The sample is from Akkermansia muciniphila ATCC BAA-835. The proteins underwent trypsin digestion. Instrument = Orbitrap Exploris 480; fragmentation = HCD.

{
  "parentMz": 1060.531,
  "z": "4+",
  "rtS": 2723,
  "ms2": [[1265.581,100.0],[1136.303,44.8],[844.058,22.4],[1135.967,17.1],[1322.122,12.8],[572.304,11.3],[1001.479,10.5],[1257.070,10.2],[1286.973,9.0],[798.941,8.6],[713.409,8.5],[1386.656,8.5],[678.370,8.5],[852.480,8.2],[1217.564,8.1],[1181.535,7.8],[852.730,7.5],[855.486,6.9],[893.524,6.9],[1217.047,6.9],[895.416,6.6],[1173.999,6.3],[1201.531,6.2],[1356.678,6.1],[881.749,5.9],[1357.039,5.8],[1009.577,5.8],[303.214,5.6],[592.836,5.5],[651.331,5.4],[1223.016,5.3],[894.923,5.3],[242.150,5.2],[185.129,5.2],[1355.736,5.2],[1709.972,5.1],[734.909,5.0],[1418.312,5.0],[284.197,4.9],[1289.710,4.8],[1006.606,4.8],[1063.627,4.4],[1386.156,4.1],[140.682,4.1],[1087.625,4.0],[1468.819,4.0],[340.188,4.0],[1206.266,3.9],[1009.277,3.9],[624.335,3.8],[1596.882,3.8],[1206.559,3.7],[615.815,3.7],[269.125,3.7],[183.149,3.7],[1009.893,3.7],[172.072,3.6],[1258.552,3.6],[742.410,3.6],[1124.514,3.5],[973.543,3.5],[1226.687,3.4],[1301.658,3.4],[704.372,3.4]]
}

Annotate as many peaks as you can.
303.21 -> y2, 894.92 -> y15²⁺, 1001.48 -> y17²⁺, 1124.51 -> y19²⁺, 1181.54 -> y20²⁺, 1217.05 -> y21²⁺, 1265.58 -> y22²⁺, 844.06 -> y22³⁺, 1322.12 -> y23²⁺, 881.75 -> y23³⁺, 1386.16 -> y24²⁺, 1356.68 -> y35³⁺, 172.07 -> b2, 269.13 -> b3, 624.34 -> b6, 893.52 -> b8, 1006.61 -> b9, 1063.63 -> b10, 1226.69 -> b11, 1355.74 -> b12, 678.37 -> b12²⁺, 1468.82 -> b13, 734.91 -> b13²⁺, 1596.88 -> b14, 798.94 -> b14²⁺, 1709.97 -> b15, 855.49 -> b15²⁺, 1257.07 -> y22-NH3²⁺, 242.15 -> internal-LQ, 340.19 -> internal-PLE, 1386.66 -> y24²⁺ 13C

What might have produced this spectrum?
- GNPLELLRLGYELQLPANMDNVAYYGRGPEENYADRK: confident, 99%

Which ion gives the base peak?
The peak at m/z 1265.581 comes from y22²⁺, that is, the last 22 residues (PANMDNVAYYGRGPEENYADRK), charge 2+.

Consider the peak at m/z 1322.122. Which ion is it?
For m/z 1322.122, the assignment is y23²⁺: the last 23 residues (LPANMDNVAYYGRGPEENYADRK), charge 2+.

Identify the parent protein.
beta-galactosidase (Amuc_0824, B2UQC2), residues 942 to 978.